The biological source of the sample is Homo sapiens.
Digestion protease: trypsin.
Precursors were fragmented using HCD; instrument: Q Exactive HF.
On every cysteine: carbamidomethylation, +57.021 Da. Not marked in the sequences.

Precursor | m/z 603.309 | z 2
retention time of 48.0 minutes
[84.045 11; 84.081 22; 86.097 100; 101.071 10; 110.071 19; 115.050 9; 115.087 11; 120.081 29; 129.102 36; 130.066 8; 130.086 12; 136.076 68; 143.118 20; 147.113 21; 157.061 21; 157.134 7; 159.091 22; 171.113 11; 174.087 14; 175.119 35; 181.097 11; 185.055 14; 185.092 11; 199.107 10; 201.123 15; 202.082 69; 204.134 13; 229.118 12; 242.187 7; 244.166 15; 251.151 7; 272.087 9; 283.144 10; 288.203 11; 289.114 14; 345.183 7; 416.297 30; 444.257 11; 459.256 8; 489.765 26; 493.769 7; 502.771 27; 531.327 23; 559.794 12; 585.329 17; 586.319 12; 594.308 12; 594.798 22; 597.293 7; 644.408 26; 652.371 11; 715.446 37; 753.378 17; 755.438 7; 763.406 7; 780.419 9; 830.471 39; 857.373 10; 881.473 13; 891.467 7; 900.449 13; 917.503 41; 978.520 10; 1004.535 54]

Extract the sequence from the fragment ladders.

The precursor at m/z 603.309 with charge 2+ has a neutral mass of 1204.603 Da.

y series, C-terminal residue first, counted from water plus a proton (19.018):
y1 175.119: +156.101 = R
y2 288.203: +113.084 = L/I
y3 416.297: +128.094 = K
y4 531.327: +115.030 = D
y5 644.408: +113.081 = L/I
y6 715.446: +71.038 = A
y7 830.471: +115.025 = D
y8 917.503: +87.032 = S
y9 1004.535: +87.032 = S
End of the y ladder to MH+: 201.08 = a gap that fits N + S (order open)

In the b series, reading runs from the N-terminus and begins at a proton (1.007):
b2 202.082: +201.075 = a gap that fits N + S (order open)
b3 289.114: +87.032 = S

Sequence with mass gaps: <201.075>SSDALDKLR. Read L as L or I.

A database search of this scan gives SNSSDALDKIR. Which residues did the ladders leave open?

201.075 = SN (calculated 201.075)
Calculated mass 1204.605 Da; observed 1204.603 Da.

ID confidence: firm
Peaks accounted for:
84.081 imm K-17
86.097 imm L/I
174.087 a2
175.119 y1
185.055 b2-17
201.123 int(LD-28)
202.082 b2
229.118 int(LD)
242.187 int(KI)
272.087 b3-17
288.203 y2
289.114 b3
416.297 y3
459.256 y8^2
493.769 y9-18^2
502.771 y9^2
531.327 y4
559.794 y10^2
594.308 prec-18^2
594.798 prec-17^2
644.408 y5
715.446 y6
830.471 y7
917.503 y8
1004.535 y9